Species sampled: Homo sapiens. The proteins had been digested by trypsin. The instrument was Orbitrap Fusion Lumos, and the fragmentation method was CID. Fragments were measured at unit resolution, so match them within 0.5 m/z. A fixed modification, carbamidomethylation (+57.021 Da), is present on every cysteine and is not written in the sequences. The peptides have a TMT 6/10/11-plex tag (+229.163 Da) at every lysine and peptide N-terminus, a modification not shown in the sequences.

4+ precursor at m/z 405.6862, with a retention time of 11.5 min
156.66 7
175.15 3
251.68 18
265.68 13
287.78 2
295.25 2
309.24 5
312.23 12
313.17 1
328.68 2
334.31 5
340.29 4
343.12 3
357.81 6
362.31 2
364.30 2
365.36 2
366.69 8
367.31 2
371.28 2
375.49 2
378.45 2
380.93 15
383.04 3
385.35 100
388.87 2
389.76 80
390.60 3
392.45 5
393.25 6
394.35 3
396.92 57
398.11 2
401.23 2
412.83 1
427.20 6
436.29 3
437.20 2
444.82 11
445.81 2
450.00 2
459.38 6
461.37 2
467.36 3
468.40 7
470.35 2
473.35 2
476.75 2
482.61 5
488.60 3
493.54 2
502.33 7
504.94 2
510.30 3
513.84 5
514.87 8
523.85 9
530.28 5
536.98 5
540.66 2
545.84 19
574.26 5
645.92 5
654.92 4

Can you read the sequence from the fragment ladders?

The 4+ precursor at m/z 405.6862 corresponds to a neutral mass of 1618.716 Da.

y series, read from the C-terminus, beginning at water plus a proton (19.018):
y1 175.15: +156.13 = R
y2 312.23: +137.08 = H
y3 427.20: +114.97 = D
y4 574.26: +147.06 = a mass that would fit F, or M(+15.99)
MH+ - last y ion: 1045.46 = a gap of unknown composition

b series, read from the N-terminus, starting from a proton (1.007):
b1 393.25: +392.24 = Y with the terminal +229.16
b2 530.28: +137.03 = H

Joining the ladders at b 530.28 and y 574.26: 516.19 = a gap of unknown composition

Putting the steps together: YH[516.19 Da][147.06 Da]DHR. This is not a full sequence.

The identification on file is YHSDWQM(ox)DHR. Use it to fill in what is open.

516.19 = SDWQ (calculated 516.197)
147.06 = M(ox) (calculated 147.035)
Calculated mass 1618.715 Da; observed 1618.716 Da.

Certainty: high, 99%
Assignments: y1 = 175.15; y2 = 312.23; y3 = 427.20; y4 = 574.26; y6 2+ = 444.82; y8 2+ = 545.84; b1 = 393.25; b2 = 530.28; b2 2+ = 265.68; b4 2+ = 366.69; b6 2+ = 523.85